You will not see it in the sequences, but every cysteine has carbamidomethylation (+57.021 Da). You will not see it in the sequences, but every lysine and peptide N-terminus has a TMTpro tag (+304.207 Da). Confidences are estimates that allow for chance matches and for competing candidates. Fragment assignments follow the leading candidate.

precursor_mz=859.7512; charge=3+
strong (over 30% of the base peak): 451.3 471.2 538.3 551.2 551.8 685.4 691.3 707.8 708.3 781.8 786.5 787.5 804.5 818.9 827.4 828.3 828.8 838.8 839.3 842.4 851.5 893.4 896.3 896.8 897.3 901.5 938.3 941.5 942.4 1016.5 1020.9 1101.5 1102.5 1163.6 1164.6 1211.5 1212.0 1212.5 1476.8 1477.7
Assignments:
- y1, 451.3
- y2, 538.3
- y3, 685.4
- y4, 786.5
- y5, 901.5
- y6, 1016.5
- y7, 1163.6
- y10, 1476.8
- y11^2+, 818.9
- b3, 691.3
- b4, 804.5
- b5, 941.5
- b6, 1101.5
- b9^2+, 708.3
- b10^2+, 781.8
- b11^2+, 838.8
- b12^2+, 896.8
- b14^2+, 1020.9
- y4 isotope, 787.5
- b5 isotope, 942.4
- b6 isotope, 1102.5
- y7 isotope, 1164.6
Best hit: QEELHCPSEFDDTFSK
Certainty: 99%
Alternatives: none found
PTMs: only the fixed ones | Molecular formula: C100[13C]14H171N23[15N]4O38S | Monoisotopic mass: 2576.2350 Da | Precursor error: -1.3 ppm | Share of listed intensity explained: 58% | Bond coverage: 11 of 15 | Taxon: Homo sapiens | Residues whose order the peaks leave open: Q1-E3, P7-E9

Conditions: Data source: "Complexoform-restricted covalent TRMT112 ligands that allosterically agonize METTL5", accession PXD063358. The biological source of the sample is Homo sapiens. Chemical proteomic (activity-based protein profiling) study of bicyclopyrrolidine acrylamide stereoprobes to find proteins they engage stereoselectively in human cancer cells, leading to a TRMT112 ligand that acts only in the METTL5 complex. These runs are fractions of one TMT multiplex from protein-directed ABPP in Ramos cells pretreated with non-alkyne competitors or DMSO and then with stereomatched alkyne probes. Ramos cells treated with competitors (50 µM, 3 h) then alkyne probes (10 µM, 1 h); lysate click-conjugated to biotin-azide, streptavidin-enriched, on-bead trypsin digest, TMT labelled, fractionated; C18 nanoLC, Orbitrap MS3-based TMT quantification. Sample details: strain: Ramos; material: cells; extract: streptavidin enrichment of probe-labelled proteins (protein-directed ABPP); method: TMT multiplex, MS3, Orbitrap; multiplexed conditions: DMSO or competitors FWG-1A, FWG-1B, FWG-2A, FWG-2B (50 µM, 3 h) followed by alkyne probes FWG-3A, FWG-3B, FWG-4A, FWG-4B (10 µM, 1 h); fraction: 05. The proteins underwent trypsin digestion. Which fragmentation method? CID. Fragments were measured at unit resolution, so match them within 0.5 m/z.